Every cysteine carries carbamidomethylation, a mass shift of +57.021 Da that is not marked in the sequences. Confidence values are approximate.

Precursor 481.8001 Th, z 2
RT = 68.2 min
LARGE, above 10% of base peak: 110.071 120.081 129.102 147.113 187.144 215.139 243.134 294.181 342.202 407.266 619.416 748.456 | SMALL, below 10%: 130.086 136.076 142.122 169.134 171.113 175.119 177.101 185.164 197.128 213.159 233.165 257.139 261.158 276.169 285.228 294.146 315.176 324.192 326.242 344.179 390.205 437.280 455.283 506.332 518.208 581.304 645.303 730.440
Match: TLELVLFK
Confidence in the match: confident
Explained intensity: 86%
Cleavages seen: 6 of 7
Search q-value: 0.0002
From protein: Prostaglandin E synthase 3 (LOC552470, A0A7M7R8T7)
Residues: 117-124
Identified fragments: 187.144 (a2), 748.456 (y6), 120.081 (Imm-F), 294.181 (y2), 215.139 (b2), 243.134 (internal-LE), 342.202 (internal-ELV), 129.102 (y1-H2O), 407.266 (y3), 147.113 (y1), 619.416 (y5), 213.159 (internal-LV), 130.086 (y1-NH3), 455.283 (internal-LELV), 506.332 (y4), 185.164 (internal-LV-CO), 197.128 (b2-H2O), 233.165 (internal-LF-CO), 324.192 (internal-ELV-H2O), 730.440 (y6-H2O), 276.169 (y2-H2O), 344.179 (b3), 326.242 (internal-LVL), 261.158 (internal-LF)

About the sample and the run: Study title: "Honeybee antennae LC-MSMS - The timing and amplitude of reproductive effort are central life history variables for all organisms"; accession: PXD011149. Taxon: Apis mellifera. Enzymatic digestion was performed using trypsin. Acquisition was done on Q Exactive.